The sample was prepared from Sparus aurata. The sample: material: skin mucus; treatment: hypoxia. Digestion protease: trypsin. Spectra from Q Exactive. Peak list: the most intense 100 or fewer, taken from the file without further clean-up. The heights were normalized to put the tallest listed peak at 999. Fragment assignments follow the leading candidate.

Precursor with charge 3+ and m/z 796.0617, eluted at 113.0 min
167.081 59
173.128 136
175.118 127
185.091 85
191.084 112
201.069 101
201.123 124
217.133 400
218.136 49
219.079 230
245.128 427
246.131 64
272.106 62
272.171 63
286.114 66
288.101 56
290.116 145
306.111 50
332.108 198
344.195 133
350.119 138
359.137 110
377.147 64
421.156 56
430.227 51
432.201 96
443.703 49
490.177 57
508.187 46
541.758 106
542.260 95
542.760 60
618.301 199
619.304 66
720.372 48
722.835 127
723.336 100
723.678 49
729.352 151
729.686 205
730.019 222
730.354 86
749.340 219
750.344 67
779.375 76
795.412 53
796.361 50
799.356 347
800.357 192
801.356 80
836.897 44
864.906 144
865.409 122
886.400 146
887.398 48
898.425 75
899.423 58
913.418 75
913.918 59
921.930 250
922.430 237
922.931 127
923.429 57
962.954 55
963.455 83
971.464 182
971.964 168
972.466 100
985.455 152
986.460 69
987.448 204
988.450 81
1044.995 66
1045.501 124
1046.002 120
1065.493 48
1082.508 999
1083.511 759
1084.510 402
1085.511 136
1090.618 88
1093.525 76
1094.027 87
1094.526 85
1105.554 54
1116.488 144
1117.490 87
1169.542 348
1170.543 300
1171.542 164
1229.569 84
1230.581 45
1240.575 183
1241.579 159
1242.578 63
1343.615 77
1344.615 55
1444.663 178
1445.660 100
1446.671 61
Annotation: {"175.12": "y1+ +R", "272.17": "y2+ +P", "432.20": "y3+ +C[Carbamidomethyl]", "618.30": "y5+ +SV", "749.34": "y6+ +M", "886.40": "y7+ +H", "443.70": "y7++", "987.45": "y8+ +T", "1116.49": "y9+ +E", "1229.57": "y10+ +L", "1343.62": "y11+ +N", "1444.66": "y12+ +T", "722.84": "y12++", "779.38": "y13++ +I", "864.91": "y15++ +GN", "921.93": "y16++ +N", "971.46": "y17++ +V", "1045.00": "y18++ +F", "1093.53": "y19++ +P", "729.35": "y19+++", "201.12": "b2+ +VT", "913.42": "y16-NH3++", "962.95": "y17-NH3++", "173.13": "a2+", "286.11": "internal NGN", "344.20": "internal PFV", "619.30": "y5+ iso1", "723.34": "y12++ iso1", "729.69": "y19+++ iso1", "730.02": "y19+++ iso2", "730.35": "y19+++ iso3", "750.34": "y6+ iso1", "865.41": "y15++ iso1", "887.40": "y7+ iso1", "913.92": "y16-NH3++ iso1", "922.43": "y16++ iso1", "922.93": "y16++ iso2", "923.43": "y16++ iso3", "963.46": "y17-NH3++ iso1", "971.96": "y17++ iso1", "972.47": "y17++ iso2", "988.45": "y8+ iso1", "1045.50": "y18++ iso1", "1046.00": "y18++ iso2", "1094.03": "y19++ iso1", "1094.53": "y19++ iso2", "1117.49": "y9+ iso1", "1230.58": "y10+ iso1", "1344.62": "y11+ iso1", "1445.66": "y12+ iso1", "1446.67": "y12+ iso2"}
Potential peptides:
  VTPFVNGNITNLETHMSVC[Carbamidomethyl]PR (99%)
Modifications: carbamidomethylation on C19
Calculated mass: 2385.1569 Da
Mass error: +2.7 ppm
Species: Sparus aurata
Apparently also in the isolation window: MSMASPSVGSMFMAR (2+), giving b2+ 219.08, b3+ 350.12, b4+ 421.16, b5+ 508.19, y7+ 799.36, y8+ 898.43, y9+ 985.46, y10+ 1082.51, y11+ 1169.54, y12+ 1240.58